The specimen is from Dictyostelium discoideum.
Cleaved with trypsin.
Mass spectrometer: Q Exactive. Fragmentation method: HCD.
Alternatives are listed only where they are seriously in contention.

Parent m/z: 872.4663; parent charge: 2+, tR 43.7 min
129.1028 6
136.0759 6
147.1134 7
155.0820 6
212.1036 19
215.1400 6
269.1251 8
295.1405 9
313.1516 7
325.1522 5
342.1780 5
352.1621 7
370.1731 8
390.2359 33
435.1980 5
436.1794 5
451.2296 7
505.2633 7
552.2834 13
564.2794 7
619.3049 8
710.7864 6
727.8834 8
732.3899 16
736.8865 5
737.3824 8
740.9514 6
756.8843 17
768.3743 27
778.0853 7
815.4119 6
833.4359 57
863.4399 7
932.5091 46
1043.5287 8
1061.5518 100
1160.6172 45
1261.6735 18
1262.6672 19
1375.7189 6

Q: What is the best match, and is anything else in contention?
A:
1. ITGPNTVEVTLNDGSVK: 0.99

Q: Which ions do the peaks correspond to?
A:
- y1, 147.11
- y4, 390.24
- y5, 505.26
- y6, 619.30
- y7, 732.39
- y8, 833.44
- y9, 932.51
- y10, 1061.55
- y11, 1160.62
- y12, 1261.67
- y13, 1375.72
- y14^2, 736.89
- b2, 215.14
- y1-18, 129.10
- y14-18^2, 727.88
- y15-17^2, 756.88
- int. GP, 155.08
- int. PN, 212.10
- int. GPN, 269.13
- int. PNT-18, 295.14
- int. PNT, 313.15
- int. TGPN, 370.17
- y14^2 M+1, 737.38
- y12 M+1, 1262.67